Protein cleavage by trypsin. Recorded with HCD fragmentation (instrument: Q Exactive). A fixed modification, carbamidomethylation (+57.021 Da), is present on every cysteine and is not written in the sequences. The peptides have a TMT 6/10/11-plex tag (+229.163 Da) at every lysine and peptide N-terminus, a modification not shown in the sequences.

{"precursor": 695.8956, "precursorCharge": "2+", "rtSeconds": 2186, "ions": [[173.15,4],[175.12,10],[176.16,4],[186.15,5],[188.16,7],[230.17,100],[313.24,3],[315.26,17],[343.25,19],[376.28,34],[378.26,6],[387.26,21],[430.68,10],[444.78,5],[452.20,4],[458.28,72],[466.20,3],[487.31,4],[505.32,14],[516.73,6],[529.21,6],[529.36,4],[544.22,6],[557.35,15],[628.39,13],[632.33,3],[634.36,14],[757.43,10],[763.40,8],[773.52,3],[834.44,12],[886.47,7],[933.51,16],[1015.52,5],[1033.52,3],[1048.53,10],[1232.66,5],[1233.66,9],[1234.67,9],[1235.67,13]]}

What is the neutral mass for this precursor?
1389.777 Da, which is the difference m/z − 1.00728 multiplied by 2.

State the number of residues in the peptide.
It contains 8 residues.

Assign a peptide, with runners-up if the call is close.
IDVAEEEK (99%)

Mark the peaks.
whole tag (230.17) | a1 (315.26) | b1 (343.25) | y1 (376.28) | b2 (458.28) | y2-H2O (487.31) | y2 (505.32) | a3 (529.36) | b3 (557.35) | b4 (628.39) | y3 (634.36) | b5 (757.43) | y4 (763.40) | y5 (834.44) | b6 (886.47) | y6 (933.51) | b7 (1015.52) | y7 (1048.53)

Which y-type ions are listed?
y1, y2, y3, y4, y5, y6 and y7.